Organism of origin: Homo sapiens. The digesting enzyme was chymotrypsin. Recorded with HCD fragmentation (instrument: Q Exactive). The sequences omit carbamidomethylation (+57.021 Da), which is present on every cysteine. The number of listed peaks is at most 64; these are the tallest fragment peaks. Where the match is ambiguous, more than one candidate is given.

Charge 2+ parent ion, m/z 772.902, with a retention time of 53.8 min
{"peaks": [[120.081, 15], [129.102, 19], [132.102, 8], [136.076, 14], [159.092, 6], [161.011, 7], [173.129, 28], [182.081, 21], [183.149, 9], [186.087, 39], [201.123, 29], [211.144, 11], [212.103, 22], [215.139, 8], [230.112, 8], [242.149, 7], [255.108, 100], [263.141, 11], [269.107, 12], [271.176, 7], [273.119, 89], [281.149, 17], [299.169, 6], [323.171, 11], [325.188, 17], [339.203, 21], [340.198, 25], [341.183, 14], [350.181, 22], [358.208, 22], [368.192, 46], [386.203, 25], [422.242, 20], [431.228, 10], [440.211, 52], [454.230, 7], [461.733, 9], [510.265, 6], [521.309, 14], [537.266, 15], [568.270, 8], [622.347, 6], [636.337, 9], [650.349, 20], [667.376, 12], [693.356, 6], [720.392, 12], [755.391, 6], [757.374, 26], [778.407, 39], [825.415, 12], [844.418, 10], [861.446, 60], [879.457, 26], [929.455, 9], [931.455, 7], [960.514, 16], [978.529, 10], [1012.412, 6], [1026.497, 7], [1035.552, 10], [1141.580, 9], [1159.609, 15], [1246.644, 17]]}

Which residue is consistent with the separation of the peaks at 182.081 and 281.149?
They sit 99.068 apart, and that matches valine (V) (residue mass 99.068).

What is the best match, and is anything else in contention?
ANSLPINDPLQTVY
Estimated confidence: 0.99
Next best: none

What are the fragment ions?
136.076 [imm Y], 182.081 [y1], 186.087 [b2], 255.108 [b3-H2O], 263.141 [y2-H2O], 273.119 [b3], 281.149 [y2], 325.188 [internal PIN], 339.203 [internal PLQ], 358.208 [a4], 368.192 [b4-H2O], 386.203 [b4], 440.211 [internal PIND], 454.230 [internal DPLQ], 537.266 [internal PINDP], 650.349 [internal PINDPL], 693.356 [b7-NH3], 720.392 [y6], 825.415 [b8], 931.455 [y8-H2O], 1035.552 [b10], 1141.580 [y10-H2O], 1159.609 [y10], 1246.644 [b12-H2O]

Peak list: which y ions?
y1, y2, y6 and y10.

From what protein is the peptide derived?
Protein transport protein Sec16A (SEC16A, O15027), residues 1666 to 1679.

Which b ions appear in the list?
b2, b3, b4, b8 and b10.

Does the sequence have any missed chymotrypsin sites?
1: after L10.